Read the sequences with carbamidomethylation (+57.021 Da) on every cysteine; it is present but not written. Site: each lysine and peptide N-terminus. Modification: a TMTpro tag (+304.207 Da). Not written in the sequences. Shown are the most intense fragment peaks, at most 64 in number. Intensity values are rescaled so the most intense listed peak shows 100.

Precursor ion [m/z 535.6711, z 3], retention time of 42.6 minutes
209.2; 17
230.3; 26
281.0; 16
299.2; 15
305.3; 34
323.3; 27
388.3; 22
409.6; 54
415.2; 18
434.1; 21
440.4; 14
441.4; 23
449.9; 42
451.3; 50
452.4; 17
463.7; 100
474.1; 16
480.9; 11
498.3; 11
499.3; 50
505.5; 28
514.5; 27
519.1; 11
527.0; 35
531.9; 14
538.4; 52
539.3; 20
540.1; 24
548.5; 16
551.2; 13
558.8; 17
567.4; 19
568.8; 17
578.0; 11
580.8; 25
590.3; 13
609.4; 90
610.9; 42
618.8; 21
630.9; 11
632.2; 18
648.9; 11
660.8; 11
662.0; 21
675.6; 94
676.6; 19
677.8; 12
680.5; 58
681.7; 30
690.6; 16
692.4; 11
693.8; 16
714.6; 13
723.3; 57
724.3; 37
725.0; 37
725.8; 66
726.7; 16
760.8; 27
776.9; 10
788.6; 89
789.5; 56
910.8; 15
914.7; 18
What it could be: {"SILGLHAASK": "99%"}
Chemical formula: C60[13C]14H127N15[15N]4O19; Intensity explained: 45%; Cleavages seen: 7 of 9; Protein's organism: Mus musculus; Measured neutral mass: 1603.991 Da; Order taken from the database: S1-I2, L3-G4
Matched peaks:
ion	m/z
y5 2+	409.6
y1	451.3
y1 isotope	452.4
b6 2+	463.7
b7 2+	499.3
b2	505.5
y2	538.4
y2 isotope	539.3
y8 2+	551.2
b9 2+	578.0
y3	609.4
b4	675.6
b4 isotope	676.6
y4	680.5
y4 isotope	681.7
b5	788.6
b5 isotope	789.5

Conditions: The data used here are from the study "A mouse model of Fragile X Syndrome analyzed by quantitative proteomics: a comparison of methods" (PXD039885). The biological source of the sample is Mus musculus. Recorded for this sample: material: cerebellum; tmt mix: wild type and Fmr1 knockout. Protein cleavage by trypsin. Acquisition details: instrument Orbitrap Eclipse, fragmentation HCD. Low-resolution MS/MS; allow 0.5 m/z on fragment masses.